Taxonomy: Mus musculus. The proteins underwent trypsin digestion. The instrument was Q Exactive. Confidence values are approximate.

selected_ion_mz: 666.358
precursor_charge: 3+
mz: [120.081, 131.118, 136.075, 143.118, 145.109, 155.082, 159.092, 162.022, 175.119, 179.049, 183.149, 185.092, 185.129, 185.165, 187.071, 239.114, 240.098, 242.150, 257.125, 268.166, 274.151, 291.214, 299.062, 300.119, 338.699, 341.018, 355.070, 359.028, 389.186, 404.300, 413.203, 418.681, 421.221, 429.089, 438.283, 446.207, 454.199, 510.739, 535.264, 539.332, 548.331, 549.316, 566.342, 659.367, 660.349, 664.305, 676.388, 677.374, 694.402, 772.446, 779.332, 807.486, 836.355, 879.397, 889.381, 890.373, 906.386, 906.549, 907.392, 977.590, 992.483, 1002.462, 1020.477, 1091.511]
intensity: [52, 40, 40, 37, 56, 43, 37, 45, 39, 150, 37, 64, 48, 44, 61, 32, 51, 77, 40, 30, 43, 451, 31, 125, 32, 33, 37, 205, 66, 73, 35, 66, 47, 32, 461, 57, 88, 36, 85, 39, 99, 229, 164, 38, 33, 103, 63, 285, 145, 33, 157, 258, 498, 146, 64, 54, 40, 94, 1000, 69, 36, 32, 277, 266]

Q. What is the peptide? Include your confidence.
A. (itraq4)-EFNEDGALAVLQQFK(itraq4), probability 99%

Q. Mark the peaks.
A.
mz,ion
120.081,immonium F
145.109,whole tag
185.129,internal-AL
242.150,internal-LQ
257.125,internal-QQ
274.151,b1
291.214,y1
421.221,b2
438.283,y2
535.264,b3
548.331,y3-H2O
549.316,y3-NH3
566.342,y3
660.349,parent-H2O+++
664.305,b4
676.388,y4-H2O
677.374,y4-NH3
694.402,y4
779.332,b5
807.486,y5
836.355,b6
879.397,a7
889.381,b7-H2O
890.373,b7-NH3
906.549,y6
907.392,b7
977.590,y7
992.483,a8
1002.462,b8-H2O
1020.477,b8
1091.511,b9

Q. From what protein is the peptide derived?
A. Heterogeneous nuclear ribonucleoprotein Q (Syncrip, Q7TMK9), residues 67 to 81.